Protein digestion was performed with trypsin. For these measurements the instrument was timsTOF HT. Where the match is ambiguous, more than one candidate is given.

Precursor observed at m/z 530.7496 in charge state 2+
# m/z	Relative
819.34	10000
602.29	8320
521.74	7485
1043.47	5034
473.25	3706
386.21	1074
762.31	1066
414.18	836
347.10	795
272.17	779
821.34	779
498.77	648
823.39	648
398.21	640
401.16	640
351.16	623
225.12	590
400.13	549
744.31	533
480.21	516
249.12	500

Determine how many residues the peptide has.
The peptide has 9 residues.

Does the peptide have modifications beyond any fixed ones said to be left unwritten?
Yep: carbamidomethylation on C4.

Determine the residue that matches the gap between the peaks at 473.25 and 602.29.
A gap of 129.04 fits glutamate (E), residue mass 129.04.

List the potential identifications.
QIGC(+57.02)ESNPR (prob. 0.99)

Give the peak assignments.
y7 at 819.34, y5 at 602.29, precursor-H2O++ at 521.74, y4 at 473.25, y3 at 386.21, y6 at 762.31, y2 at 272.17, y7-H2O++ at 401.16, b2-NH3 at 225.12, y6-H2O at 744.31

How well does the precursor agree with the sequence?
m/z (calc) = 530.7456; error = +7.4 ppm.

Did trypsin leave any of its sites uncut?
Missed sites: 0.

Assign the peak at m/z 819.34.
m/z 819.34: y7, the last 7 residues (GCESNPR), charge 1+.

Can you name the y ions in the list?
y2, y3, y4, y5, y6 and y7.